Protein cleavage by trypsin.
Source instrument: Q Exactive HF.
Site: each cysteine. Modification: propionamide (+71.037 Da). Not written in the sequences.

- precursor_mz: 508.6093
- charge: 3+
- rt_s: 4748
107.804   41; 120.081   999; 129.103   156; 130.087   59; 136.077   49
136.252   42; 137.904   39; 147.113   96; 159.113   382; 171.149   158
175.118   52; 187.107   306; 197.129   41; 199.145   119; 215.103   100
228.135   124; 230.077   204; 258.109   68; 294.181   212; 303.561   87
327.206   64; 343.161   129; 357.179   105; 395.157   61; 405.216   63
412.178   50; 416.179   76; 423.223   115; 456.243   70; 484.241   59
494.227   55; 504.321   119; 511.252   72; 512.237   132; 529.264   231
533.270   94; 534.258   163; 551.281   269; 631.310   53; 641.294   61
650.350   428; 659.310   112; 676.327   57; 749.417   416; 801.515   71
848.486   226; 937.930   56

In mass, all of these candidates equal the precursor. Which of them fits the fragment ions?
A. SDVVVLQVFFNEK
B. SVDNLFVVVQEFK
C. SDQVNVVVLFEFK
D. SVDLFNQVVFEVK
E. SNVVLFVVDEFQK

Chosen: B (SVDNLFVVVQEFK). Ion matches (b and y): 2 for A, 11 for B, 3 for C, 4 for D and 2 for E.

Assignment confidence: 0.99
Interpreted peaks: {"147.11": "y1+ +K", "294.18": "y2+ +F", "423.22": "y3+ +E", "551.28": "y4+ +Q", "650.35": "y5+ +V", "749.42": "y6+ +V", "848.49": "y7+ +V", "187.11": "b2+ +SV", "416.18": "b4+ +DN", "529.26": "b5+ +L", "676.33": "b6+ +F", "129.10": "y1-H2O+", "130.09": "y1-NH3+", "405.22": "y3-H2O+", "533.27": "y4-H2O+", "534.26": "y4-NH3+", "511.25": "b5-H2O+", "512.24": "b5-NH3+", "159.11": "a2+", "171.15": "internal VV-CO", "199.15": "internal VV", "215.10": "internal VD", "228.14": "internal NL", "230.08": "internal DN", "258.11": "internal QE", "343.16": "internal DNL", "357.18": "internal VQE", "456.24": "internal VVQE", "120.08": "Imm-F"}